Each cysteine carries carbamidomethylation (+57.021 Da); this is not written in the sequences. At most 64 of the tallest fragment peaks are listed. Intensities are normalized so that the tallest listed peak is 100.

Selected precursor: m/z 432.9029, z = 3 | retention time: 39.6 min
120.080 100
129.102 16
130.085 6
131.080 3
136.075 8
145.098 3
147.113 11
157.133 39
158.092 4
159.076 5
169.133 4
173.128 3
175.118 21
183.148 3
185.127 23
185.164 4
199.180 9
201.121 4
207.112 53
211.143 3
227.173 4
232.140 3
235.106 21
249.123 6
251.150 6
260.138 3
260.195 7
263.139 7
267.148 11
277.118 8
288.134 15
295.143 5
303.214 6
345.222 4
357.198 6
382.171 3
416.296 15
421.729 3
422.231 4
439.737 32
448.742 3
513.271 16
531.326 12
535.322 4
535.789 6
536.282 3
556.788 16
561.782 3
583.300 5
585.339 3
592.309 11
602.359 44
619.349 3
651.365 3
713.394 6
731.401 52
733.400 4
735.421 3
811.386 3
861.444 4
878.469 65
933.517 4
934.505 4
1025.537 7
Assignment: IASFFEADLKR
Assignment confidence: near certain, 99%
Explained intensity: 77% | Source protein: Nuclear pore complex protein 15 (npp-15, P34343) | Measured neutral mass: 1295.687 Da
Peaks accounted for: 120.080 [Imm-F], 131.080 [internal AS-CO], 157.133 [a2], 158.092 [y1-NH3], 159.076 [internal AS], 175.118 [y1], 185.127 [b2], 207.112 [internal SF-CO], 235.106 [internal SF], 249.123 [internal FE-CO], 267.148 [internal FF-CO], 277.118 [internal FE], 295.143 [internal FF], 303.214 [y2], 357.198 [y6-H2O(2+)], 416.296 [y3], 439.737 [y7(2+)], 513.271 [y8(2+)], 531.326 [y4], 556.788 [y9(2+)], 583.300 [y10-H2O(2+)], 585.339 [y5-NH3], 592.309 [y10(2+)], 602.359 [y5], 713.394 [y6-H2O], 731.401 [y6], 861.444 [y7-NH3], 878.469 [y7], 1025.537 [y8]

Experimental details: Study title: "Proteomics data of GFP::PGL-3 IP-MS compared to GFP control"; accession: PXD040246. Organism of origin: Caenorhabditis elegans. Experimental condition: material: embryos; treatment: heat stress (26 °C); extract: GFP-Trap immunoprecipitation. Peptides were generated by digestion with trypsin. Measured on Orbitrap Exploris 480 (HCD).